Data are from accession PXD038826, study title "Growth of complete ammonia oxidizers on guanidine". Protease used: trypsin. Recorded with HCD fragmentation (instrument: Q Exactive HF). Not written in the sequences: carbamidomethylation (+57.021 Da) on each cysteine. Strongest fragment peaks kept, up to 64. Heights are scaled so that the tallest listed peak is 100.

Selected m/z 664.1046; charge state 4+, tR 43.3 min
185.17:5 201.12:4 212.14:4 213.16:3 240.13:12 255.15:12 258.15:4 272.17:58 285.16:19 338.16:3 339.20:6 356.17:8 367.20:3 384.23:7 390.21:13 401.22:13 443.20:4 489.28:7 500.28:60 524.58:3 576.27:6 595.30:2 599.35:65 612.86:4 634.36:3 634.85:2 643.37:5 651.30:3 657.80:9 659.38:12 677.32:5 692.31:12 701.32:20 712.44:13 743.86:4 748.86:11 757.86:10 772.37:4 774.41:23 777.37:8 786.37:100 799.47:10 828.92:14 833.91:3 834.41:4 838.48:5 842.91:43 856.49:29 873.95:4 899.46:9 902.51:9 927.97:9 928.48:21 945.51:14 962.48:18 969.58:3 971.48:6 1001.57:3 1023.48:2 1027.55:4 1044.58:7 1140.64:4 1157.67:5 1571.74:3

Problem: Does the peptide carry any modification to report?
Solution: No modification to report.

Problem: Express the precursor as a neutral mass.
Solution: (m/z − 1.00728) × 4 = 2652.389 Da.

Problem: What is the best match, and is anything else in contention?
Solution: {"AFHSHATRDQYSLGLLGSLVVEPR": "confident"}

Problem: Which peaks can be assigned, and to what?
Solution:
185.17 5 internal-LV-28
201.12 4 internal-SL
212.14 4 unknown
213.16 3 internal-LV
240.13 12 internal-SLG-18
255.15 12 y2-17
258.15 4 internal-SLG
272.17 58 y2
285.16 19 unknown
338.16 3 b3-18
339.20 6 unknown
356.17 8 b3
367.20 3 unknown
384.23 7 unknown
390.21 13 unknown
401.22 13 y3
443.20 4 b4
489.28 7 unknown
500.28 60 y4
524.58 3 b14(3+)
576.27 6 b10(2+)
595.30 2 unknown
599.35 65 y5
612.86 4 unknown
634.36 3 unknown
634.85 2 unknown
643.37 5 unknown
651.30 3 b6
657.80 9 b11(2+)
659.38 12 unknown
677.32 5 unknown
692.31 12 b12-18(2+)
701.32 20 b12(2+)
712.44 13 y6
743.86 4 unknown
748.86 11 b13-18(2+)
757.86 10 b13(2+)
772.37 4 unknown
774.41 23 unknown
777.37 8 b14-18(2+)
786.37 100 b14(2+)
799.47 10 y7
828.92 14 unknown
833.91 3 b15-18(2+)
834.41 4 b15-17(2+)
838.48 5 y8-18
842.91 43 b15(2+)
856.49 29 y8
873.95 4 unknown
899.46 9 b16(2+)
902.51 9 unknown
927.97 9 b17(2+)
928.48 21 unknown
945.51 14 unknown
962.48 18 b18-18(2+)
969.58 3 y9
971.48 6 b18(2+)
1001.57 3 unknown
1023.48 2 b9
1027.55 4 unknown
1044.58 7 unknown
1140.64 4 unknown
1157.67 5 unknown
1571.74 3 b14

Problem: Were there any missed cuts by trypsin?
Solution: The count is 1, after R8.